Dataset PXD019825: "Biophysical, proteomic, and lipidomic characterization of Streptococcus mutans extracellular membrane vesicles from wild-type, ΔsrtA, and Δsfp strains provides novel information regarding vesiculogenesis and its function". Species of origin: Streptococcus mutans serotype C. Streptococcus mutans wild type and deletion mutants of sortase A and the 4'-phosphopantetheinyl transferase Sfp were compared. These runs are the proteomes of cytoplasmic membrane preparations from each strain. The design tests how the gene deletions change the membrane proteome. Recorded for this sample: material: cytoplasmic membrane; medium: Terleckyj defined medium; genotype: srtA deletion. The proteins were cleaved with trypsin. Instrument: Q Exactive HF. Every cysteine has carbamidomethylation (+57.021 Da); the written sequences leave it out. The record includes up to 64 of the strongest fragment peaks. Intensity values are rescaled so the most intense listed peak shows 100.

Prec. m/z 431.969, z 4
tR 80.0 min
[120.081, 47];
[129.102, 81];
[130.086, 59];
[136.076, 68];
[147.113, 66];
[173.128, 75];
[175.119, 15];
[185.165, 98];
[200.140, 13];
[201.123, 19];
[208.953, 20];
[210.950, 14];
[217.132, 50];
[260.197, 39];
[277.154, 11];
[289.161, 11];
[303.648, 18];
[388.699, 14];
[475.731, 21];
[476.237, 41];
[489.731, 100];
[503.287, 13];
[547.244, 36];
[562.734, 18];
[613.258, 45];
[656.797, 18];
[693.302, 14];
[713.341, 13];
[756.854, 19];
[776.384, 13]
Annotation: 147.113 -> y1+ | 260.197 -> y2+ | 503.287 -> y4+ | 656.797 -> y11++ | 713.341 -> y12++ | 756.854 -> y13++ | 129.102 -> y1-H2O+ | 130.086 -> y1-NH3+ | 185.165 -> a2+
Rank 1: IVSLVQNGEMINELK and a calcium ion in place of two protons (+37.947 Da), position not fixed by the fragments (uncertain, 40%)